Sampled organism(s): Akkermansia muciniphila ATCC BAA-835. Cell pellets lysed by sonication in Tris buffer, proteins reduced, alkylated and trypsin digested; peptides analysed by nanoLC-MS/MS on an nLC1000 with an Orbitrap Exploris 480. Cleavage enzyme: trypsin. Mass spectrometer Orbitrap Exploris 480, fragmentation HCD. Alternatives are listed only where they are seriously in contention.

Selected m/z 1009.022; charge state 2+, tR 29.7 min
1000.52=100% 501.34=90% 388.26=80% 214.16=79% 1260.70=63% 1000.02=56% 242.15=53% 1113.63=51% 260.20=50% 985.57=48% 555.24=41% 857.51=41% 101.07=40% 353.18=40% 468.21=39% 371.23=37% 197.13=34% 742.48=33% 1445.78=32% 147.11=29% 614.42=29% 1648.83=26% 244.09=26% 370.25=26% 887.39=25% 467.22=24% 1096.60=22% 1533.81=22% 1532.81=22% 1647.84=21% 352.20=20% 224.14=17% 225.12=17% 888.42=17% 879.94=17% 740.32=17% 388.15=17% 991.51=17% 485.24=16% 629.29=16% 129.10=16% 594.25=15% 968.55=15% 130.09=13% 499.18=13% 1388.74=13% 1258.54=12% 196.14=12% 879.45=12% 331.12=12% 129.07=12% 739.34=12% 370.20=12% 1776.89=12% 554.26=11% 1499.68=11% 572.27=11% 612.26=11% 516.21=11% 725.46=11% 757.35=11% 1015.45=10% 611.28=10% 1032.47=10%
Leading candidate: QIQDSGQFQQDQIIQLK (confidence 99%)
Share of listed intensity explained: 89% | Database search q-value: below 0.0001 | Protein match: Redoxin domain protein (Amuc_0260, B2UMF4) | Protein's organism: Akkermansia muciniphila | Measured neutral mass: 2016.029 Da | Residues the ladder does not order: Q1-I2
Fragment matches: a1 at 101.07, y1-H2O at 129.10, y1-NH3 at 130.09, y1 at 147.11, a2 at 214.16, b2-H2O at 224.14, b2-NH3 at 225.12, b2 at 242.15, QD internal at 244.09, y2 at 260.20, QDS internal at 331.12, b3-H2O at 352.20, b3-NH3 at 353.18, y3-H2O at 370.25, y3-NH3 at 371.23, y3 at 388.26, b4-H2O at 467.22, b4-NH3 at 468.21, b4 at 485.24, y4 at 501.34, b5-H2O at 554.26, b5-NH3 at 555.24, b5 at 572.27, b6-H2O at 611.28, b6-NH3 at 612.26, y5 at 614.42, b6 at 629.29, y6-NH3 at 725.46, b7-H2O at 739.34, b7-NH3 at 740.32, y6 at 742.48, b7 at 757.35, y7 at 857.51, y15-H2O²⁺ at 879.45, y15-NH3²⁺ at 879.94, b8-NH3 at 887.39, y8-NH3 at 968.55, y8 at 985.57, parent-H2O²⁺ at 1000.02, parent-NH3²⁺ at 1000.52, b9-NH3 at 1015.45, b9 at 1032.47, y9-NH3 at 1096.60, y9 at 1113.63, b11-NH3 at 1258.54, y10 at 1260.70, y12 at 1445.78, b13-NH3 at 1499.68, y13 at 1532.81, y13 M+1 at 1533.81, y14 at 1647.84, y14 M+1 at 1648.83